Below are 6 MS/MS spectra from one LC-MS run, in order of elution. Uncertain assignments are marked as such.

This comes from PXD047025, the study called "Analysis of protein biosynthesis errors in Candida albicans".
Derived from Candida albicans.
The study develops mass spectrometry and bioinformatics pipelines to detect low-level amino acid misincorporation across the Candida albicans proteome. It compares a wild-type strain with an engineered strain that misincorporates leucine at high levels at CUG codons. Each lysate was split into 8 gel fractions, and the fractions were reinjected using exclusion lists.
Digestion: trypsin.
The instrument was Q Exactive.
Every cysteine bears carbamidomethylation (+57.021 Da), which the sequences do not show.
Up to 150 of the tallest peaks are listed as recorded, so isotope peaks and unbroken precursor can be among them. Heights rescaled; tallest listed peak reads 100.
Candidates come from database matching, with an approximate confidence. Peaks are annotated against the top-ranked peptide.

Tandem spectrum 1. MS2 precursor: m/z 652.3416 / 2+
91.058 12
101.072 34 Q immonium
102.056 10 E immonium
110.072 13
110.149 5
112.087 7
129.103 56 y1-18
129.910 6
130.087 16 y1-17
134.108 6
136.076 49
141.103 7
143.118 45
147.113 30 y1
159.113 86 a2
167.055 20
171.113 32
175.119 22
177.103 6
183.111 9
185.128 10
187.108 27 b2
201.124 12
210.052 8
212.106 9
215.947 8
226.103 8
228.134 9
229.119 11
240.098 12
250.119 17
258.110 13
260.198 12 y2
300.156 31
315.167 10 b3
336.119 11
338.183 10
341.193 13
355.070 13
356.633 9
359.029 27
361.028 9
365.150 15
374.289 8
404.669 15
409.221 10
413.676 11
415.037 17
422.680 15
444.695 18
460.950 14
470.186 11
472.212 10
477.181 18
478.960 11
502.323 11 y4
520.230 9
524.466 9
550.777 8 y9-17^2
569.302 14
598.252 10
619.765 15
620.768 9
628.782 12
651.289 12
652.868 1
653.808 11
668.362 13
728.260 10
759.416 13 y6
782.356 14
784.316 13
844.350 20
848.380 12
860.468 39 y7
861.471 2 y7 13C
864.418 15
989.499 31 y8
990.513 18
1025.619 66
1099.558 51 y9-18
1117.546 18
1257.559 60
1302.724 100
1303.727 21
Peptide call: SVQETQEELIK 99%
Theoretical neutral mass: 1302.6667 Da; Cleavages seen: 7 of 10; Protein: Phospho-2-dehydro-3-deoxyheptonate aldolase, phenylalanine-inhibited (ARO3, P34725); Neutral mass: 1302.669 Da

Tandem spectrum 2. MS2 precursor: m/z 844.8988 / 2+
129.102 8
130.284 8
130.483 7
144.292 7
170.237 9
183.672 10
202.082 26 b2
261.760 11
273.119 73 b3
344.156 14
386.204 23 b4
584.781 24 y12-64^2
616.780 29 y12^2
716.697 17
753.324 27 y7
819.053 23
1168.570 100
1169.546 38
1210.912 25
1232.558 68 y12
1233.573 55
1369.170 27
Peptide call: SNAIAPGPIDGTEGM[+15.9949]SR 90%
Theoretical neutral mass: 1687.7835 Da; Cleavages seen: 5 of 16; Protein: 2,4-dienoyl-CoA reductase [(3E)-enoyl-CoA-producing] (CAALFM_C102270CA, A0A1D8PCP4); Neutral mass: 1687.783 Da

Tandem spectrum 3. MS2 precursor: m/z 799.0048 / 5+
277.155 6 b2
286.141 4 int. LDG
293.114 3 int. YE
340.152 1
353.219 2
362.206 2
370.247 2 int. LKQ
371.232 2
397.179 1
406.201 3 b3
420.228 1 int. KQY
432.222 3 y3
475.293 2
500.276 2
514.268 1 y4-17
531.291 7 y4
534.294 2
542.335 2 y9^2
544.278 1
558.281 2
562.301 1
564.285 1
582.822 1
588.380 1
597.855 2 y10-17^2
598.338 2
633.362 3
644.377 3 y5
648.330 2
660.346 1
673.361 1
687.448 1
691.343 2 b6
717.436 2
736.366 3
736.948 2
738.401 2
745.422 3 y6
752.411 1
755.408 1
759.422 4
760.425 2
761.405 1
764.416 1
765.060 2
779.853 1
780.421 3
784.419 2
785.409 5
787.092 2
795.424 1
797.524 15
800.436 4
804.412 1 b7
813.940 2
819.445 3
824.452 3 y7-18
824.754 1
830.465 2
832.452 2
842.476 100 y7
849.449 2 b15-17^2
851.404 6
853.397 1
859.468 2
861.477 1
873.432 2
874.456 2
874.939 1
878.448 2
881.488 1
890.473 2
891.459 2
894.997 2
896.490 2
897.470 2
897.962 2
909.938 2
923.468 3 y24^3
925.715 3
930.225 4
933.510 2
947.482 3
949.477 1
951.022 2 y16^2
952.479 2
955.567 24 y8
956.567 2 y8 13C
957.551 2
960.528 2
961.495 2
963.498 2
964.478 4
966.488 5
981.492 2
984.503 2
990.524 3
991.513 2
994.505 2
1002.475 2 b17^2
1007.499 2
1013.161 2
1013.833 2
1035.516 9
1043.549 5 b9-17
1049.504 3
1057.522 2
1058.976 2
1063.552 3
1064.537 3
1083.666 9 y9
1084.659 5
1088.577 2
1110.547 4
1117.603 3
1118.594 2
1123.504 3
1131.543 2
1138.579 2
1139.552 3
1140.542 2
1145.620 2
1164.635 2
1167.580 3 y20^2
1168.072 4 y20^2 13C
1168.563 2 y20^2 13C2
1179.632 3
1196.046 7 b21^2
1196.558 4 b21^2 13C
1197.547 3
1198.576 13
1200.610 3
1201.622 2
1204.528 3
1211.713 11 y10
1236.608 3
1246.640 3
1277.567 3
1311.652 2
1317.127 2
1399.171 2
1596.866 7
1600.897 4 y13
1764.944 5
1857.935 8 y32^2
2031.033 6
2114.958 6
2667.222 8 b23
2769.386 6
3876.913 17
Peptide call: IYELDGLKQYPISHGECSGQDEFIQKLPTIVQER 99%
Theoretical neutral mass: 3989.9833 Da; Cleavages seen: 18 of 33; Protein: Ubiquitin carboxyl-terminal hydrolase (YUH2, A0A1D8PNY8); Neutral mass: 3989.988 Da

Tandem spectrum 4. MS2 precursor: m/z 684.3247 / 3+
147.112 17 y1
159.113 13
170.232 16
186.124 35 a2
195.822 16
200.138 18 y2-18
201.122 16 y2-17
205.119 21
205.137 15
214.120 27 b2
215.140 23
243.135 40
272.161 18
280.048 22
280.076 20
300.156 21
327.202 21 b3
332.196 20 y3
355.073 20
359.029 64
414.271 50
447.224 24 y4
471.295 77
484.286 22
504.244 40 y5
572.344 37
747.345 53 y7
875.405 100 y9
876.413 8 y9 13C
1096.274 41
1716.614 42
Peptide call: NVIACSVGFVEGAGWGDNAK 90%
Theoretical neutral mass: 2049.9578 Da; Cleavages seen: 8 of 19; Protein: Glycerol-3-phosphate dehydrogenase [NAD(+)] 2 (GPD2, Q59W33); Neutral mass: 2049.952 Da

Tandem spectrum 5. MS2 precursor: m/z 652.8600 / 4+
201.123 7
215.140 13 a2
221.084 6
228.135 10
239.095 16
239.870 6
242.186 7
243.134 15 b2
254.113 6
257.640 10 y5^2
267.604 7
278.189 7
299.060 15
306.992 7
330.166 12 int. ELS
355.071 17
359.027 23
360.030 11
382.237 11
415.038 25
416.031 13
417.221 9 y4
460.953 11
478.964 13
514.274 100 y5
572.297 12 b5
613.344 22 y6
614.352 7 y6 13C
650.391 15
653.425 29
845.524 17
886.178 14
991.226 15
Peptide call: IELSELLTPGLKGELDTSVVPNGAR 60%
Neutral mass: 2607.411 Da

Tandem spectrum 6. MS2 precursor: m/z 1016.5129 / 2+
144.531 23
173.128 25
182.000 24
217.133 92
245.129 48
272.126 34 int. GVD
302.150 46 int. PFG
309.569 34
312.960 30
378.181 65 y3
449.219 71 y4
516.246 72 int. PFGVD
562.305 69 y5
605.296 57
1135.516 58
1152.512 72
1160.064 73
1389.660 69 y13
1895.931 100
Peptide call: [+42.0106]-SIPFGVDLGNNNTVIACAK 60%
Neutral mass: 2031.011 Da